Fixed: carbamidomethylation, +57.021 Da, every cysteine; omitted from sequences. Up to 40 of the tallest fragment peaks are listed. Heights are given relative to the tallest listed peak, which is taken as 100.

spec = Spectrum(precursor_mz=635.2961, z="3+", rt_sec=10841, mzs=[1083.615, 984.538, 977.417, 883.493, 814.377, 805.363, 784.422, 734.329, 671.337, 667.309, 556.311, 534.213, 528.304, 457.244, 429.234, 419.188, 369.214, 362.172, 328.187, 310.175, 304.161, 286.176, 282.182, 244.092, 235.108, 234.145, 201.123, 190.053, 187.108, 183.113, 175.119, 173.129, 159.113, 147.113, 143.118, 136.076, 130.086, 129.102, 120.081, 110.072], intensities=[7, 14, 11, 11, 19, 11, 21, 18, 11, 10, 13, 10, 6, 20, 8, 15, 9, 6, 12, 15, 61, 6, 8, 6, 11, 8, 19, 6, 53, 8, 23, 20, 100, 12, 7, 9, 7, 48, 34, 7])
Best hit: DFKFEFIGDAVTDDER
Estimated confidence: 0.99
Not ruled out: none
Modified residues: none
Formula: C85H122N20O30
Mass error: +1.5 ppm
Bond coverage: 9 of 15
Protein match: Rho GTPase-activating protein 10 (ARHGAP10, A1A4S6)
Observed mass: 1902.866 Da
Residues the ladder does not order: D1-E5, G8-D9, V11-T12
Annotated peaks: 175.119 [y1+], 304.161 [y2+], 419.188 [y3+], 534.213 [y4+], 734.329 [y6+], 805.363 [y7+], 977.417 [y9+], 667.309 [b5+], 814.377 [b6+], 235.108 [a2+], 244.092 [int(GDA)], 120.081 [immonium F]

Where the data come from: Sample origin: Homo sapiens. Conditions of this sample: material: primary fibroblasts; treatment: untreated control; extract: nuclear protein fraction; method: LC-MS/MS Q Exactive, data-dependent, label-free. Digest: trypsin. Fragmentation: HCD.